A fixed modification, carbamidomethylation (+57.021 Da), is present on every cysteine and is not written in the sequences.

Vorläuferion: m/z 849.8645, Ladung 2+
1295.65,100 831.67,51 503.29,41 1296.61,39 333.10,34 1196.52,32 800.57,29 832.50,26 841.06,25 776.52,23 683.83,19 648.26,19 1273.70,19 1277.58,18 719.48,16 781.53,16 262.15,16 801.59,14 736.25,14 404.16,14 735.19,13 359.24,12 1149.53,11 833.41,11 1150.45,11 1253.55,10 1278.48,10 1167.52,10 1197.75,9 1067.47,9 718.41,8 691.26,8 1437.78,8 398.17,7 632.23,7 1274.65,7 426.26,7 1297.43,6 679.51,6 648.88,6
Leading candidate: FNAAPEENATEGPSDK with a sodium ion in place of a proton (+21.982 Da) (unlocalised) 90%
Protein: Transcription regulatory protein SNF12 (SNF12, P53628)
Protein's organism: Saccharomyces cerevisiae
Matched peaks:
1295.65,100[y12] 831.67,51[unknown] 503.29,41[y5] 1296.61,39[y12 isotope] 333.10,34[b3] 1196.52,32[b11] 800.57,29[unknown] 832.50,26[unknown] 841.06,25[precursor-18^2+] 776.52,23[y15^2+] 683.83,19[y13^2+] 648.26,19[y12^2+] 1273.70,19[unknown] 1277.58,18[y12-18] 719.48,16[y14^2+] 781.53,16[b7] 262.15,16[b2 or y2] 801.59,14[unknown] 736.25,14[unknown] 404.16,14[b4] 735.19,13[unknown] 359.24,12[unknown] 1149.53,11[unknown] 833.41,11[unknown] 1150.45,11[unknown] 1253.55,10[b12] 1278.48,10[y12-18 isotope] 1167.52,10[unknown] 1197.75,9[unknown] 1067.47,9[b10] 718.41,8[unknown] 691.26,8[unknown] 1437.78,8[unknown] 398.17,7[unknown] 632.23,7[y6] 1274.65,7[unknown] 426.26,7[unknown] 1297.43,6[unknown] 679.51,6[unknown] 648.88,6[unknown]

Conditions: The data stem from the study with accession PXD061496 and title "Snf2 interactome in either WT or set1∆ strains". Sample from Saccharomyces cerevisiae. The sample: material: Snf2-GFP affinity purification; extract: GFP nanobody pull-down, in-gel trypsin digest. Proteins were subjected to digestion with trypsin. Instrument of acquisition: Orbitrap Fusion. Fragments were measured at unit resolution, so match them within 0.5 m/z.